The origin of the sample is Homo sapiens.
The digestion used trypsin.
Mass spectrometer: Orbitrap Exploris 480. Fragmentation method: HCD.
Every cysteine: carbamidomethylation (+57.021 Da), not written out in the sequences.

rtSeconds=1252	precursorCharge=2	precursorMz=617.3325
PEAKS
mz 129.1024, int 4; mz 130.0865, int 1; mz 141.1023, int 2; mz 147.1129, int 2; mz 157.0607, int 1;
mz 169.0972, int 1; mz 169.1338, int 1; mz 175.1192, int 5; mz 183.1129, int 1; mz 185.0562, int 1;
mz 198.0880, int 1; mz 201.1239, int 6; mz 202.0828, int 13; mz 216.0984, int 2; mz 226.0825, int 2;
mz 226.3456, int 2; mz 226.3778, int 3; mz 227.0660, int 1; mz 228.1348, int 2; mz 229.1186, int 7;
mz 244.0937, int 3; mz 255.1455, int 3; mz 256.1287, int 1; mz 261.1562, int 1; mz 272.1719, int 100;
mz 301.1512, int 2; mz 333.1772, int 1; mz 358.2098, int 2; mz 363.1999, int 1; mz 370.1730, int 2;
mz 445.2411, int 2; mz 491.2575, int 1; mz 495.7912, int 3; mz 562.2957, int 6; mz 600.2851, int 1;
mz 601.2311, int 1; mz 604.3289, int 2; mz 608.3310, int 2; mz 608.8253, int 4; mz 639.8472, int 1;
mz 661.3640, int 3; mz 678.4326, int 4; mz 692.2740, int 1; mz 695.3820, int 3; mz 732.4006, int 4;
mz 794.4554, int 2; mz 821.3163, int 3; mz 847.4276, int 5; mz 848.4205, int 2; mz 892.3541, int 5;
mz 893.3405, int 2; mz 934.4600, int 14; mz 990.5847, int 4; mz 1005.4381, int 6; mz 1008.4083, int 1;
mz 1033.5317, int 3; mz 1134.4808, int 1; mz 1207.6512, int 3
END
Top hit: QDPVVHLSPNK, probability 90%
Theoretical neutral mass: 1232.6513 Da; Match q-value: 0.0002; Protein match: Signal-induced proliferation-associated 1-like protein 1 (SIPA1L1, O43166); Position in protein: 1263-1273; Order not fixed by the main ion series: Q1-D2, P3-V4, H6-L7
Peak assignments: 129.1024 (y1-H2O) | 130.0865 (y1-NH3) | 147.1129 (y1) | 216.0984 (a2) | 226.0825 (b2-H2O) | 227.0660 (b2-NH3) | 244.0937 (b2) | 261.1562 (y2) | 358.2098 (y3) | 445.2411 (y4) | 495.7912 (y9++) | 608.3310 (parent-H2O++) | 608.8253 (parent-NH3++) | 695.3820 (y6) | 794.4554 (y7) | 990.5847 (y9)
Likely co-fragmented peptide: VELAEEDDGEK, charge 2, m/z 617.28; its peaks: 229.1186 (b2) | 333.1772 (y3) | 692.2740 (y6) | 821.3163 (y7) | 892.3541 (y8) | 1005.4381 (y9) | 1134.4808 (y10)